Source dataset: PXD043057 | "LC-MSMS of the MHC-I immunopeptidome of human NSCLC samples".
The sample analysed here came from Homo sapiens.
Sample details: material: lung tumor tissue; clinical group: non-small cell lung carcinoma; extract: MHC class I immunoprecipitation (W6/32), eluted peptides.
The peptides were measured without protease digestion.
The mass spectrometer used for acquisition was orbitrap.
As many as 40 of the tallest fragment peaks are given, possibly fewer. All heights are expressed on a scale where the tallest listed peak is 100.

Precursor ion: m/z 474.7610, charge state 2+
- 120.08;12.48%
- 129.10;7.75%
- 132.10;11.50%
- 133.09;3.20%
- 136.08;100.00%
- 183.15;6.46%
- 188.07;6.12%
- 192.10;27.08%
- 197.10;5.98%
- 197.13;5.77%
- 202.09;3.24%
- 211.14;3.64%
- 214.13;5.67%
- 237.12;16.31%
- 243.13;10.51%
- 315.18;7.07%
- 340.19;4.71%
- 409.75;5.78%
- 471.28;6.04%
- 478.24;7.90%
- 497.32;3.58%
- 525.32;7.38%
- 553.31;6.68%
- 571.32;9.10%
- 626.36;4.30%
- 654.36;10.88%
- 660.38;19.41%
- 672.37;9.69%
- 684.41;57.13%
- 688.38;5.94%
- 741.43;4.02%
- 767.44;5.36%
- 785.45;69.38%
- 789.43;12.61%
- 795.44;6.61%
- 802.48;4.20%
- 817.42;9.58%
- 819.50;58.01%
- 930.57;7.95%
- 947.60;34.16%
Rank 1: YTGRPIEL
Reliability: firm
PTMs: none
Formula: C43H69N11O13
Precursor error: -0.2 ppm
Bonds covered: 5 of 7
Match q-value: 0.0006
Protein: Serine/threonine-protein kinase D2 (PRKD2, Q9BZL6)
Position in protein: 246-253
Species: Homo sapiens
Ions assigned: 132.10 is y1; 136.08 is immonium Y; 183.15 is int PI-28; 211.14 is int PI; 214.13 is int GR; 237.12 is a2; 243.13 is y2-18; 315.18 is int TGR; 340.19 is int PIE; 471.28 is y4; 478.24 is b4; 660.38 is a6; 684.41 is y6; 688.38 is b6; 767.44 is y7-18; 785.45 is y7; 789.43 is a7; 817.42 is b7